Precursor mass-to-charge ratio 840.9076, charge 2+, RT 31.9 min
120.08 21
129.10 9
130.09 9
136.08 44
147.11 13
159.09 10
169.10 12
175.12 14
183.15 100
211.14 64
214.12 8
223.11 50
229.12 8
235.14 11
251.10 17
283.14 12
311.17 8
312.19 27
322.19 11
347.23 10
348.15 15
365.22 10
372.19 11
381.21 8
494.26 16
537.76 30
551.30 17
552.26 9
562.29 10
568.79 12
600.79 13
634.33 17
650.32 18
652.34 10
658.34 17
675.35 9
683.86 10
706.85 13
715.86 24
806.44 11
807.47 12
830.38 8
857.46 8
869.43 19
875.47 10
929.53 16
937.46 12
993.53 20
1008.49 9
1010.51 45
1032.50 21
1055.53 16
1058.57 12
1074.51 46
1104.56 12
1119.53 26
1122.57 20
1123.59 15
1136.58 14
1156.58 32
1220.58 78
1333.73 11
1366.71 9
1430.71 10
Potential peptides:
* SYPITSYTWM[Oxidation]IFR - 0.50
* SYPITSYTWM[Oxidation]LFR - 0.50
The I/L forms fit the peaks equally well.
Precursor neutral mass: 1679.801 Da
Annotation under the best match:
Imm-F: 120.08
Imm-Y: 136.08
Imm-W: 159.09
y1: 175.12
a2: 223.11
b2: 251.10
internal-PIT: 312.19
y2: 322.19
b3: 348.15
b5: 562.29
y11-CH4SO²⁺: 683.86
y11-H2O²⁺: 706.85
y11²⁺: 715.86
y6: 869.43
y7: 1032.50
y8-CH4SO: 1055.53
y8: 1119.53
y9-CH4SO: 1156.58
y9: 1220.58
y11-CH4SO: 1366.71
y11: 1430.71

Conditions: Proteolysis was carried out with trypsin. MS used: Orbitrap Astral.